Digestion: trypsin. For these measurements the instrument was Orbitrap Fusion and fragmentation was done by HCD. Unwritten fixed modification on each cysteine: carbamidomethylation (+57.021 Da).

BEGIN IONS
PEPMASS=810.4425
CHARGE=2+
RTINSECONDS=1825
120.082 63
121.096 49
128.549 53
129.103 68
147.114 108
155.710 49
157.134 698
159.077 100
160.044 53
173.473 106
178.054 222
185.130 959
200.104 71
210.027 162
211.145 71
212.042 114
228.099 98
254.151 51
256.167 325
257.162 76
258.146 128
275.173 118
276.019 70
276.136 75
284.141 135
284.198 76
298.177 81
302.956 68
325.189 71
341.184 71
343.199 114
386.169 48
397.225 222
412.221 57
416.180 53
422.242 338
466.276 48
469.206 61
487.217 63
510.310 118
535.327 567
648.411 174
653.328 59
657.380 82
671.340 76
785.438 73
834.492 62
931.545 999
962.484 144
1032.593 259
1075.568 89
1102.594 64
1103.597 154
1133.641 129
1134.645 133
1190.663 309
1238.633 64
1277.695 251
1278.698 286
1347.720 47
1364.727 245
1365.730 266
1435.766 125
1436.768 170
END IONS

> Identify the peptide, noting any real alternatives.
* ALASSGTTPWILFQK, probability 99%

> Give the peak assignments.
- 931.545: y7
- 185.130: b2
- 157.134: a2
- 535.327: y4
- 422.242: y3
- 256.167: b3
- 1190.663: y10
- 1278.698: y11 iso1
- 1365.730: y12 iso1
- 1032.593: y8
- 1277.695: y11
- 1364.727: y12
- 397.225: internal-PWI
- 648.411: y5
- 1436.768: y13 iso1
- 284.141: internal-PW
- 1134.645: y9 iso1
- 1133.641: y9
- 258.146: y2-NH3
- 1435.766: y13
- 275.173: y2
- 510.310: internal-PWIL
- 343.199: b4
- 147.114: y1
- 159.077: internal-AS
- 657.380: internal-PWILF
- 671.340: b8-H2O
- 257.162: y2-H2O
- 276.136: internal-FQ
- 785.438: internal-PWILFQ
- 325.189: b4-H2O
- 129.103: y1-H2O
- 120.082: F immonium
- 834.492: y6
- 412.221: b5-H2O
- 466.276: y7 2+

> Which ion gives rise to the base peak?
m/z 931.545 represents y7, namely the last 7 residues (PWILFQK), charge 1+.